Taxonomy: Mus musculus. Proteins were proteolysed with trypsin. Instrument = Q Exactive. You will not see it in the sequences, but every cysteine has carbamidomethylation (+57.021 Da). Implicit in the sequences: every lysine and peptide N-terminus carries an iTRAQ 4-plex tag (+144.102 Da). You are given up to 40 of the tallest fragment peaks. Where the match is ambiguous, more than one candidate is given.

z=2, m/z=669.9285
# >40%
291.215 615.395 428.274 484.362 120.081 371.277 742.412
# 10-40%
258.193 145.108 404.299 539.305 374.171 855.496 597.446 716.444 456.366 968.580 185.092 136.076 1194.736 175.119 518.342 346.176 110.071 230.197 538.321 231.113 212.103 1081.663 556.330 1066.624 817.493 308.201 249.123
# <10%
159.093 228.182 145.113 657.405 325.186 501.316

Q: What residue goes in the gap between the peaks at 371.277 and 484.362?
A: For a gap of 113.085, the match is leucine or isoleucine (L/I), with residue mass 113.084.

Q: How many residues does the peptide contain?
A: It contains 8 residues.

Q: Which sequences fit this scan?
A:
- LLLIWQHK: 99%

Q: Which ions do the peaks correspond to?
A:
ion	m/z
imm. H	110.071
tag ion	145.108
imm. W	159.093
a1	230.197
b1	258.193
y1	291.215
b2	371.277
y2	428.274
a3	456.366
b3	484.362
y3-H2O	538.321
y3-NH3	539.305
y3	556.330
b4	597.446
y4	742.412
y5	855.496
y6	968.580
y7	1081.663

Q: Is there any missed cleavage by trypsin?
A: Zero.

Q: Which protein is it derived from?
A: E3 ubiquitin-protein ligase UBR4 (Ubr4, A2AN08), residues 760 to 767.